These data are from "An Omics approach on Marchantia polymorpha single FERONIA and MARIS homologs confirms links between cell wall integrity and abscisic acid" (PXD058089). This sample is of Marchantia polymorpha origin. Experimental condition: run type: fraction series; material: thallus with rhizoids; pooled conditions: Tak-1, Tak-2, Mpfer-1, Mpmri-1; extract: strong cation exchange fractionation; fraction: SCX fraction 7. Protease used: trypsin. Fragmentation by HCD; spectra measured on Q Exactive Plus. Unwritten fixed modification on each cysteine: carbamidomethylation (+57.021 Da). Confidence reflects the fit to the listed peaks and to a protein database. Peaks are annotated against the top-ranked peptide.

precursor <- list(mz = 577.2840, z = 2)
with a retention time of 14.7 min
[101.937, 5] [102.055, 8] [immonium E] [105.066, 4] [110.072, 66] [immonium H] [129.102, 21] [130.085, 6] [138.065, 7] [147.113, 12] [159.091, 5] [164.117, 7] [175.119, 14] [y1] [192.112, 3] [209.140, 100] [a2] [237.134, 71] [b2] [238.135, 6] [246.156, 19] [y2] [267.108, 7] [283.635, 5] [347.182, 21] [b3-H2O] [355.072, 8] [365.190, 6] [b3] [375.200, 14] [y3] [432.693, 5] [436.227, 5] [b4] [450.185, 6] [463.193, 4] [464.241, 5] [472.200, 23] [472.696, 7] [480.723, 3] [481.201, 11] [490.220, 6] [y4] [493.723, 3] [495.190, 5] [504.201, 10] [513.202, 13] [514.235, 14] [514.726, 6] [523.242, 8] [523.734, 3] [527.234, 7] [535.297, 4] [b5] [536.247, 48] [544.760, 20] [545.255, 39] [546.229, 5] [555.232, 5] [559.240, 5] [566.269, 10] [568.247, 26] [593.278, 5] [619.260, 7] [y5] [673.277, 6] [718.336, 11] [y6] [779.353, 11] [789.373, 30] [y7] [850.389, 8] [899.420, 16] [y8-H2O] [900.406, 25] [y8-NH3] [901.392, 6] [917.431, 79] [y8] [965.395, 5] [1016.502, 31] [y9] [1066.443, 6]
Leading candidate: HVQAVEDEAR
Posterior probability: 99%
Runners-up: n/a
Molecular formula: C47H76N16O18 | Matched intensity: 55% | Backbone bonds with an ion: 9 of 9 | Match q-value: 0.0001 | Protein: Uncharacterized protein (AXG93_1881s1240, A0A176W5B2) | Location: 467-476